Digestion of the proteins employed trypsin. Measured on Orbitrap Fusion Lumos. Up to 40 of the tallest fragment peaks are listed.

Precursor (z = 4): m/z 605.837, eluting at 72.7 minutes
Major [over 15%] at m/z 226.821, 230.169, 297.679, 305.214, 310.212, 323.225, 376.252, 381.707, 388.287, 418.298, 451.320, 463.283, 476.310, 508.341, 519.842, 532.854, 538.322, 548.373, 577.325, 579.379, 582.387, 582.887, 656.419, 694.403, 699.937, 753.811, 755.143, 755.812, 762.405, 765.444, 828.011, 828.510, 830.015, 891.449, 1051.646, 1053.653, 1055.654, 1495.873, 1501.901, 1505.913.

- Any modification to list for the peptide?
  Yes. Mods: a TMTpro tag on the N-terminus and a TMTpro tag on K18.

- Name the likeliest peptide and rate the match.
  1. (+304.21)-ASNQGEPVILDINADAGK(+304.21) (99%)

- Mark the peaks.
  - y_1, 451.320
- y_2, 508.341
- y_3, 579.379
- y_4, 694.403
- y_5, 765.444
- b_1, 376.252
- b_2, 463.283
- b_3, 577.325
- b_5, 762.405
- b_6, 891.449
- internal-PVI, 310.212
- internal-PVILD, 538.322
- whole tag, 305.214

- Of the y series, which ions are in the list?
  y1, y2, y3, y4 and y5.

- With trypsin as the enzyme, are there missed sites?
  No site was missed.

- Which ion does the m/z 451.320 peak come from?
  m/z 451.320 is assigned as y_1, that is, the last residue (K), charge 1+.

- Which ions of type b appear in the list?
  b1, b2, b3, b5 and b6.